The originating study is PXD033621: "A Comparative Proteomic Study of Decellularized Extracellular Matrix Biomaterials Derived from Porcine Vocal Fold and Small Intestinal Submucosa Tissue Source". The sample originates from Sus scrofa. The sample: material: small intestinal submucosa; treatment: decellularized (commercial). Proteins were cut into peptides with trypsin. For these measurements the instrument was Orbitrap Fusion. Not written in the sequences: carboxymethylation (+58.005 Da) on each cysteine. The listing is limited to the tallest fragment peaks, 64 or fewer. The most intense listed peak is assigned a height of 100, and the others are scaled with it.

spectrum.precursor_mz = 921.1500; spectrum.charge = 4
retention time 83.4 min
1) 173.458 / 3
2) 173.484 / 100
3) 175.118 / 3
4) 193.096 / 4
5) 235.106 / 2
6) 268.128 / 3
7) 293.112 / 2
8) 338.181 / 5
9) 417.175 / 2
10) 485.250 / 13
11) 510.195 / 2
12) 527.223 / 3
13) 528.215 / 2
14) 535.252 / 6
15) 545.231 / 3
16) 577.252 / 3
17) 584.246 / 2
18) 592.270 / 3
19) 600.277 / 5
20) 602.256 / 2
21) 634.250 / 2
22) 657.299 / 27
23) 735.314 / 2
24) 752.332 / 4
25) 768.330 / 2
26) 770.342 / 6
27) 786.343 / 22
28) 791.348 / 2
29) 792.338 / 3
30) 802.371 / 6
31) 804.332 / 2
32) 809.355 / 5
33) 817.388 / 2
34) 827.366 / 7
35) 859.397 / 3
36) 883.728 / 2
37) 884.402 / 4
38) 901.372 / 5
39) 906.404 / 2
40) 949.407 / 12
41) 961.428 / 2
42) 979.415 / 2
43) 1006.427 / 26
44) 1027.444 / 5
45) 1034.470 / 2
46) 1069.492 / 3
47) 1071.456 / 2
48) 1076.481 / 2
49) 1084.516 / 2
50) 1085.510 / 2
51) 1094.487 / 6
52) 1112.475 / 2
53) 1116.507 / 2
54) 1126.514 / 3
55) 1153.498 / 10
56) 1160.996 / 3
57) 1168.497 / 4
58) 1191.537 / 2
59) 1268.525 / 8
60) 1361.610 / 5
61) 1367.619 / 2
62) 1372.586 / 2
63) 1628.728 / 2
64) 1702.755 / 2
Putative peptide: GSQGSQGPAGPP[+15.9949]GPP[+15.9949]GPP[+15.9949]GPP[+15.9949]GPSGGGYDFGYEGDFYR, probability 60%
Precursor neutral mass: 3680.571 Da
Assigned peaks: {"175.12": "y1", "268.13": "GPP[+15.9949] internal", "293.11": "YE internal", "338.18": "y2", "417.18": "b5", "485.25": "y3", "527.22": "b6-18", "535.25": "PP[+15.9949]GPP[+15.9949]G internal", "545.23": "b6", "577.25": "y9^2", "584.25": "b7-18", "600.28": "y4", "602.26": "b7", "657.30": "y5", "752.33": "b9-18", "768.33": "y6-18", "770.34": "b9", "786.34": "y6", "809.36": "b10-18", "827.37": "b10", "906.40": "b11-18", "949.41": "y7", "1006.43": "y8", "1027.44": "y19^2", "1076.48": "b13-18", "1094.49": "b13", "1112.48": "y21^2", "1153.50": "y9", "1161.00": "y22^2", "1191.54": "b14", "1268.53": "y10", "1361.61": "b16", "1628.73": "b19"}